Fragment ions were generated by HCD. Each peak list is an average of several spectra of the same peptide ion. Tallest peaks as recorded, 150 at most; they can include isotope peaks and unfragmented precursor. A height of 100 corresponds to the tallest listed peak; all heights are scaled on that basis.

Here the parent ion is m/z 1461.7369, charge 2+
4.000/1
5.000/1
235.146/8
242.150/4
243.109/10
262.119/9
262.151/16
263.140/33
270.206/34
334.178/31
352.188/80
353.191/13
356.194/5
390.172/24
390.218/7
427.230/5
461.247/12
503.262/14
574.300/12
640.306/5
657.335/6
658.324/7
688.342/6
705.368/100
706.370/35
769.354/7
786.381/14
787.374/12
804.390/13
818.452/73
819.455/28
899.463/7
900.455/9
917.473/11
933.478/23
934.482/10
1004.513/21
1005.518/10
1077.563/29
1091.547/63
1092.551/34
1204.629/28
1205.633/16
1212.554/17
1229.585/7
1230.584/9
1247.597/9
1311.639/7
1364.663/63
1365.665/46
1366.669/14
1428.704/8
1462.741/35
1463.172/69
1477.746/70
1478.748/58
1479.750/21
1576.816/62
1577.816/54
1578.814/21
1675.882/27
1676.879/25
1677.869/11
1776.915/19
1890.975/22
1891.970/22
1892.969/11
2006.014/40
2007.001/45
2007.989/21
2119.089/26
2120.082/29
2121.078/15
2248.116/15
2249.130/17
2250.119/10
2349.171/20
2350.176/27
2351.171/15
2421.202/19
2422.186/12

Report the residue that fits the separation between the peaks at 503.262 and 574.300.
It works out to 71.038, which fits alanine (A) (residue mass 71.037).

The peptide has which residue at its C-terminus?
R, arginine.

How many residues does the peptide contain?
Residues: 26.

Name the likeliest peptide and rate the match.
FNQLATEIDNTVVLC(cam)ISADLPFAQSR
How sure: very strong, 99%

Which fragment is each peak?
242.150 = internal-QL; 243.109 = internal-NQ; 262.119 = b(2); 262.151 = y(2); 356.194 = internal-NQL; 427.230 = internal-NQLA; 461.247 = y(4); 503.262 = b(4); 574.300 = b(5); 657.335 = b(6)-H2O; 658.324 = b(6)-NH3; 688.342 = y(6)-NH3; 705.368 = y(6); 706.370 = y(6) 13C; 786.381 = b(7)-H2O; 787.374 = b(7)-H2O 13C; 804.390 = b(7); 818.452 = y(7); 819.455 = y(7) 13C; 899.463 = b(8)-H2O; 917.473 = b(8); 933.478 = y(8); 934.482 = y(8) 13C; 1004.513 = y(9); 1005.518 = y(9) 13C; 1091.547 = y(10); 1092.551 = y(10) 13C; 1204.629 = y(11); 1205.633 = y(11) 13C; 1229.585 = b(11)-H2O; 1230.584 = b(11)-H2O 13C; 1247.597 = b(11); 1364.663 = y(12); 1365.665 = y(12) 13C; 1366.669 = y(12) 13C2; 1428.704 = b(13)-NH3; 1477.746 = y(13); 1478.748 = y(13) 13C; 1479.750 = y(13) 13C2; 1576.816 = y(14); 1577.816 = y(14) 13C; 1578.814 = y(14) 13C2; 1675.882 = y(15); 1676.879 = y(15) 13C; 1677.869 = y(15) 13C2; 1890.975 = y(17); 1891.970 = y(17) 13C; 1892.969 = y(17) 13C2; 2006.014 = y(18); 2007.001 = y(18) 13C; 2007.989 = y(18) 13C2; 2119.089 = y(19); 2120.082 = y(19) 13C; 2121.078 = y(19) 13C2; 2248.116 = y(20); 2249.130 = y(20) 13C; 2250.119 = y(20) 13C2; 2349.171 = y(21); 2350.176 = y(21) 13C; 2351.171 = y(21) 13C2

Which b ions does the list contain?
b2, b4, b5, b7, b8 and b11.

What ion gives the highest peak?
m/z 705.368 is due to y(6), that is, the last 6 residues (PFAQSR), charge 1+.

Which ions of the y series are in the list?
y2, y4, y6, y7, y8, y9, y10, y11, y12, y13, y14, y15, y17, y18, y19, y20 and y21.